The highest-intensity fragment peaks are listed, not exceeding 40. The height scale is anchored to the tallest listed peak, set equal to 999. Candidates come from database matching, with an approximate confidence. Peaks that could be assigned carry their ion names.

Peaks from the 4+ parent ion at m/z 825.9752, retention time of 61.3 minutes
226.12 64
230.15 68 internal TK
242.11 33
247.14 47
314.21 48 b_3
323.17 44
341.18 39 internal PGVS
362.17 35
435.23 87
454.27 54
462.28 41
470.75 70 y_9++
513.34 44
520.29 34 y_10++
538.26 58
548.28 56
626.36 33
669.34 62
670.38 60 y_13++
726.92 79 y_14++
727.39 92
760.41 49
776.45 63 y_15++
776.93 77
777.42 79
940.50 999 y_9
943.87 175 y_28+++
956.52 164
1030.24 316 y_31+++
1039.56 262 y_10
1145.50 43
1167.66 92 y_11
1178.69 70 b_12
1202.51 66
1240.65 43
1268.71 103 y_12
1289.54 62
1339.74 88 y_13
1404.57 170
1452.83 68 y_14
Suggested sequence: VLTGTPLRPGVSIVSGNTVLATKVPGNQAAVQR
P(correct): 0.90
Chemical formula: C144H250N44O44 | Monoisotopic mass: 3299.8678 Da | Precursor mass error: +1.2 ppm | Cleavages seen: 11 of 32 | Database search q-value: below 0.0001 | Protein: Chromodomain-helicase-DNA-binding protein 8 (Chd8, Q09XV5) | Organism: Mus musculus | Residues whose order the peaks leave open: V1-L2, G4-T5, P6-S12, I13-T18, P25-R33

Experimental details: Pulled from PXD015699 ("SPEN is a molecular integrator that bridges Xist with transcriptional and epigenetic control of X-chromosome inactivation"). Origin (species): Mus musculus. The sample: material: nuclear extract; extract: GFP-trap immunoprecipitate. The digesting enzyme was trypsin. Recorded with HCD fragmentation (instrument: Q Exactive HF-X).